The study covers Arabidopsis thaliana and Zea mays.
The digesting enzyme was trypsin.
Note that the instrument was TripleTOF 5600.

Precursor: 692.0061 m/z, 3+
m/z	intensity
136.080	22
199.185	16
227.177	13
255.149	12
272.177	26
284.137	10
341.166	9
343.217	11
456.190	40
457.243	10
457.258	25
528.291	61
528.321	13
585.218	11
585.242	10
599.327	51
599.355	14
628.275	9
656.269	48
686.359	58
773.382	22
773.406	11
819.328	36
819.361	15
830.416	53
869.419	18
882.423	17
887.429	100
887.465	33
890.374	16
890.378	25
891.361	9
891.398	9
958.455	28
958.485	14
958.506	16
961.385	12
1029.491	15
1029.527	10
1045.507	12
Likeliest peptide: ILPWGDEAYAAGGSSAANAPR
Est. probability: 99%
PTMs: none; Formula: C91H136N26O30; Precursor mass error: +2.4 ppm; Bond coverage: 13 of 20; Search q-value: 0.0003; Observed mass: 2072.996 Da; Residues the ladder does not order: P3-A8, P20-R21
Explained peaks:
136.080	22	?
199.185	16	a2+
227.177	13	b2+
255.149	12	y2-NH3+
272.177	26	y2+
284.137	10	internal-PW
341.166	9	internal-PWG
343.217	11	y3+
456.190	40	internal-PWGD
457.243	10	?
457.258	25	y4+
528.291	61	y5+
528.321	13	?
585.218	11	?
585.242	10	?
599.327	51	y6+
599.355	14	?
628.275	9	?
656.269	48	internal-PWGDEA
686.359	58	y7+
773.382	22	y8+
773.406	11	?
819.328	36	?
819.361	15	?
830.416	53	y9+
869.419	18	y10-H2O+
882.423	17	b8+
887.429	100	y10+
887.465	33	?
890.374	16	?
890.378	25	?
891.361	9	?
891.398	9	?
958.455	28	?
958.485	14	y11+
958.506	16	?
961.385	12	?
1029.491	15	y12+
1029.527	10	?
1045.507	12	b9+